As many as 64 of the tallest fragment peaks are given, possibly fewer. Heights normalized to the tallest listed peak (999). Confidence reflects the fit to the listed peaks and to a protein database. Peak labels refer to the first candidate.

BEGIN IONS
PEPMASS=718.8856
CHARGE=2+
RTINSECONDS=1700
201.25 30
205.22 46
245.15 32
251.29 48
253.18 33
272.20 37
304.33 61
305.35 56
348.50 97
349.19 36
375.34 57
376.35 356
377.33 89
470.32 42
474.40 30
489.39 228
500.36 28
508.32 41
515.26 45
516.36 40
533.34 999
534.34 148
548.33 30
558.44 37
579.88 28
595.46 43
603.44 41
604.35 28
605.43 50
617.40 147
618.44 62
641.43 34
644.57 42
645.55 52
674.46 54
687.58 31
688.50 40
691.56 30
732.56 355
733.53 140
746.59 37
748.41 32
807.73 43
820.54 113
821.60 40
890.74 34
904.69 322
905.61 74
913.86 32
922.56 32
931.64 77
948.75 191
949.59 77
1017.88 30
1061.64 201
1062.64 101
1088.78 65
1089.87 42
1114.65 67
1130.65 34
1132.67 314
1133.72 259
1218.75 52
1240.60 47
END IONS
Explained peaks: 349.19 -> y3; 533.34 -> y5; 820.54 -> y8; 948.75 -> y9; 1061.64 -> y10; 376.35 -> b1; 489.39 -> b2; 617.40 -> b3; 732.56 -> b4; 904.69 -> b6; 1088.78 -> b8; 245.15 -> y2-NH3; 687.58 -> y7-H2O; 688.50 -> y7-NH3; 348.50 -> a1; 377.33 -> b1 iso1; 534.34 -> y5 iso1; 618.44 -> b3 iso1; 733.53 -> b4 iso1; 821.60 -> y8 iso1; 905.61 -> b6 iso1; 949.59 -> y9 iso1; 1062.64 -> y10 iso1; 1089.87 -> b8 iso1
Candidate sequences:
1) [iTRAQ8plex]-ALQDGDLASSR 0.99
Calculated monoisotopic mass: 1435.7574 Da | Precursor error: -0.5 ppm | Intensity explained: 65% | Bonds covered: 6 of 10 | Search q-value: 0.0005

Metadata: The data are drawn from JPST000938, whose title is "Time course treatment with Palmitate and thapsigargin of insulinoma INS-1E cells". The material is from Rattus rattus. Sample details: material: INS-1E insulinoma cells; strain: INS-1E. The protease used was trypsin. Mass spectrometer LTQ Orbitrap Velos, fragmentation CID. Fragment m/z values are accurate only to about 0.5.